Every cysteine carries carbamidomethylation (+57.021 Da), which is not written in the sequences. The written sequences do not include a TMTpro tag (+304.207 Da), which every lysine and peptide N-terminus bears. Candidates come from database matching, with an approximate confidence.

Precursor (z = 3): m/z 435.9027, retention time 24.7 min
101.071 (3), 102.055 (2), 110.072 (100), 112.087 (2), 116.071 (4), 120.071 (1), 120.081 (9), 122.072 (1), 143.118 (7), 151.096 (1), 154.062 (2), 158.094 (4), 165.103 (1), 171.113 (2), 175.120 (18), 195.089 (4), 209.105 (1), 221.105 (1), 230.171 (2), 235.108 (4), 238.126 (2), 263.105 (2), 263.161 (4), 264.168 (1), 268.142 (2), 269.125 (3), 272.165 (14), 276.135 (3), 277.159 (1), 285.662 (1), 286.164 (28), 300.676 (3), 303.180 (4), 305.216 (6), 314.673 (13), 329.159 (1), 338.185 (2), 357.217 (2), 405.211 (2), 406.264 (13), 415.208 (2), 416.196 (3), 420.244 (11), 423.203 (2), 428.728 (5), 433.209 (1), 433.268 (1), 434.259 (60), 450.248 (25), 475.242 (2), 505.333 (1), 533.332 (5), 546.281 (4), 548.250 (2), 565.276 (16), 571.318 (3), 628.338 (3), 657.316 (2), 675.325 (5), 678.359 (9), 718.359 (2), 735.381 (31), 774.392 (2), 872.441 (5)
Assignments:
175.120  y1
303.180  y2
450.248  y3
565.276  y4
678.359  y5
735.381  y6
872.441  y7
434.259  b1
571.318  b2
286.164  b2²⁺
628.338  b3
314.673  b3²⁺
428.728  b5²⁺
158.094  y1-NH3
548.250  y4-NH3
718.359  y6-NH3
277.159  b2-H2O²⁺
406.264  a1
143.118  int GL-CO
171.113  int GL
195.089  int HG
235.108  int DF-CO
263.105  int DF
276.135  int FQ
423.203  int HGLD
433.209  int GLDF
101.071  imm(Q)
102.055  imm(E)
110.072  imm(H)
112.087  imm(R-NH3)
120.081  imm(F)
305.216  cleaved tag
Rank 1: EHGLDFQR
Conf.: very strong
Modifications: only the fixed ones | Precursor mass error: +5.0 ppm | Explained intensity: 81% | Source protein: Phosphomevalonate kinase (Pmvk, Q9D1G2) | Protein positions: 54-61 | Species: Mus musculus | Precursor neutral mass: 1304.686 Da
Probable second peptide in the scan: DIVEAHYR (3+, m/z 436.24): y2 338.185, y3 475.242, b2 533.332, y4 546.281, y5 675.325, y6 774.392

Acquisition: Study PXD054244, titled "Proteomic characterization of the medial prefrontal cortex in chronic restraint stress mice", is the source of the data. Organism(s): Mus musculus. The sample: material: medial prefrontal cortex. Digestion of the proteins employed trypsin. Instrument: Orbitrap Fusion Lumos.